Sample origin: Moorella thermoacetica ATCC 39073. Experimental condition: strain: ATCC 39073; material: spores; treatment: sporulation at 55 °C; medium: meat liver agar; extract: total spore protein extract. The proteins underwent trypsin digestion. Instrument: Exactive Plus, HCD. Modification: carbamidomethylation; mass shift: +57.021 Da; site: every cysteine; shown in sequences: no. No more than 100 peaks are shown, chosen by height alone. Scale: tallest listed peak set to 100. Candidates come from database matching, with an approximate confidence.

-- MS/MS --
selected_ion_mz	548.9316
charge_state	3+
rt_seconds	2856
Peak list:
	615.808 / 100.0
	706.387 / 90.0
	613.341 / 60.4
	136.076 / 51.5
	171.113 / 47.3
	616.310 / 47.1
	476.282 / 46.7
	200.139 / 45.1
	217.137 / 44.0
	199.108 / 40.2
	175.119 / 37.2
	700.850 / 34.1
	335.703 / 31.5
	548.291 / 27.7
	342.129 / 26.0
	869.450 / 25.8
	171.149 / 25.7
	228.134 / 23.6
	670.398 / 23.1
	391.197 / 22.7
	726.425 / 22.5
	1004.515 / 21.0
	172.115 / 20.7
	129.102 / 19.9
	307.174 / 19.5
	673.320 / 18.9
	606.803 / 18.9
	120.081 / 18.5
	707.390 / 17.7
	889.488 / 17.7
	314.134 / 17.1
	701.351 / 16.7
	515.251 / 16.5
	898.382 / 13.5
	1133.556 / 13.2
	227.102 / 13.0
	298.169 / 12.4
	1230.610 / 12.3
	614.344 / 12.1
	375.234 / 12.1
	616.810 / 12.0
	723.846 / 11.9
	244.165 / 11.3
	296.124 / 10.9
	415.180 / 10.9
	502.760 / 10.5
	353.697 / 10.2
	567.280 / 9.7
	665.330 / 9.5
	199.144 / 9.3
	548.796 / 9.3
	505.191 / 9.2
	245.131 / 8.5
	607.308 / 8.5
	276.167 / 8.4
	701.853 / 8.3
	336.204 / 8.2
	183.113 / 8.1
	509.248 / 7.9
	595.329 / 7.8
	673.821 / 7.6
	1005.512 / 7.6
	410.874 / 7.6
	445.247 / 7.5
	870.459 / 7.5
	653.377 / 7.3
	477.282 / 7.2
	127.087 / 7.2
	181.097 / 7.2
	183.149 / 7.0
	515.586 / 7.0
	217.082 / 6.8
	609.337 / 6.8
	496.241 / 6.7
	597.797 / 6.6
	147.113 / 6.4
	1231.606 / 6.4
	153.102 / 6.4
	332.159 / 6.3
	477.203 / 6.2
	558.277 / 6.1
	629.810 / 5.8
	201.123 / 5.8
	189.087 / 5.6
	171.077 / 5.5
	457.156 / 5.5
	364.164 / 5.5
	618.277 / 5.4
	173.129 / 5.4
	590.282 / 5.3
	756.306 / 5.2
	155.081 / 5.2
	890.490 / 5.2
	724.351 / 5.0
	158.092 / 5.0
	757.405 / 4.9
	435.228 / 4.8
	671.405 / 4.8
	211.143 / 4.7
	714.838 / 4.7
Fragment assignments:
175.119: y(1) +R
276.167: y(2) +T
375.234: y(3) +V
476.282: y(4) +T
613.341: y(5) +H
307.174: y(5)^2
726.425: y(6) +L
889.488: y(7) +Y
445.247: y(7)^2
1004.515: y(8) +D
502.760: y(8)^2
1133.556: y(9) +E
567.280: y(9)^2
1230.610: y(10) +P
615.808: y(10)^2
673.320: y(11)^2 +D
723.846: y(12)^2 +T
515.251: y(13)^3 +P
199.108: b(2) +TP
415.180: b(4) +TD
756.306: b(7) +PED
158.092: y(1)-NH3
595.329: y(5)-H2O
298.169: y(5)-H2O^2
558.277: y(9)-H2O^2
606.803: y(10)-H2O^2
714.838: y(12)-H2O^2
181.097: b(2)-H2O
171.113: a(2)
173.129: int. TV-CO
183.113: int. TV-H2O
189.087: int. TD-CO
201.123: int. TV
217.082: int. TD
227.102: int. PE
296.124: int. PTD-H2O
314.134: int. PTD
342.129: int. DPE
457.156: int. DPED
505.191: int. PEDY
618.277: int. PEDYL
136.076: immonium Y
477.282: y(4)+i
515.586: y(13)^3+i
607.308: y(10)-H2O^2+i
614.344: y(5)+i
616.310: y(10)^2+i
616.810: y(10)^2+2i
673.821: y(11)^2+i
724.351: y(12)^2+i
890.490: y(7)+i
1005.512: y(8)+i
1231.606: y(10)+i
Shortlist:
#1 TPTDPEDYLHTVTR: near certain, 99%
Calculated monoisotopic mass: 1643.7791 Da
Explained intensity: 56%
Bonds covered: 13 of 13
Neutral mass: 1643.773 Da
Stretches of unproven order: none